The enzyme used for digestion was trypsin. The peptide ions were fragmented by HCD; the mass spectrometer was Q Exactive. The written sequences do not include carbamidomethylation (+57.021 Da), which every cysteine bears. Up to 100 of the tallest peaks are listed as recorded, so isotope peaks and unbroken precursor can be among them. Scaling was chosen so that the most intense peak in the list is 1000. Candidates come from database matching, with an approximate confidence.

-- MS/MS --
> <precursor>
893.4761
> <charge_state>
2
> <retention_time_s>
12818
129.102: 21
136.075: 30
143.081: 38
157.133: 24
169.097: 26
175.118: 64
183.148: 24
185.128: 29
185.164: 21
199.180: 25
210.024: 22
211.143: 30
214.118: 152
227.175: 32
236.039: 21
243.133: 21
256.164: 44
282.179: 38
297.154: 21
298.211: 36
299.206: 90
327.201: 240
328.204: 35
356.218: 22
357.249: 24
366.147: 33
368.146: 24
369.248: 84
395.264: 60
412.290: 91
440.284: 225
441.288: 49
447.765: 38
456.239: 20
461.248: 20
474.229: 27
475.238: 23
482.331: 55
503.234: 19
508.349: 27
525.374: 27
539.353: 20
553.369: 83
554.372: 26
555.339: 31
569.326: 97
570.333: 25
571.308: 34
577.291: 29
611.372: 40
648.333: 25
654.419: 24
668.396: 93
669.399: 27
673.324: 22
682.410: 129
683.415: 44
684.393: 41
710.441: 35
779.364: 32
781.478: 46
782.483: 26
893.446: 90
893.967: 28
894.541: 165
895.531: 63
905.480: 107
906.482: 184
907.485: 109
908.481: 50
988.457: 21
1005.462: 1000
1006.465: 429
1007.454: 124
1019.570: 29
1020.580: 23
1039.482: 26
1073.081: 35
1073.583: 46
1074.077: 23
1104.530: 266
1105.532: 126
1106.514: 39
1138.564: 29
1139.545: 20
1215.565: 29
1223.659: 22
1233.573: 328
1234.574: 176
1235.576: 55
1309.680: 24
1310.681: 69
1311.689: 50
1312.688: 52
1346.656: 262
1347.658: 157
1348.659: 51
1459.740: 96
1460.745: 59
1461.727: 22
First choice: AAALLLEVPEMASSVER
Est. probability: 99%
PTMs: none | Chemical formula: C77H132N20O26S | Precursor error: +1.9 ppm | Explained intensity: 66% | Bonds covered: 11 of 16 | Observed mass: 1784.938 Da
Matched peaks:
m/z 175.118: y1
m/z 577.291: y5
m/z 648.333: y6
m/z 779.364: y7
m/z 1005.462: y9
m/z 503.234: y9^2+
m/z 1104.530: y10
m/z 1233.573: y11
m/z 1346.656: y12
m/z 1459.740: y13
m/z 143.081: b2
m/z 214.118: b3
m/z 327.201: b4
m/z 440.284: b5
m/z 553.369: b6
m/z 682.410: b7
m/z 781.478: b8
m/z 1215.565: y11-18
m/z 299.206: a4
m/z 412.290: a5
m/z 525.374: a6
m/z 654.419: a7
m/z 157.133: internal-AL-28
m/z 185.128: internal-AL
m/z 199.180: internal-LL-28
m/z 227.175: internal-LL
m/z 243.133: internal-LE
m/z 256.164: internal-AAL
m/z 298.211: internal-ALL
m/z 356.218: internal-LLE
m/z 369.248: internal-AALL
m/z 328.204: b4 13C
m/z 441.288: b5 13C
m/z 554.372: b6 13C
m/z 683.415: b7 13C
m/z 782.483: b8 13C
m/z 1006.465: y9 13C
m/z 1105.532: y10 13C
m/z 1234.574: y11 13C
m/z 1235.576: y11 13C2
m/z 1347.658: y12 13C
m/z 1348.659: y12 13C2
m/z 1460.745: y13 13C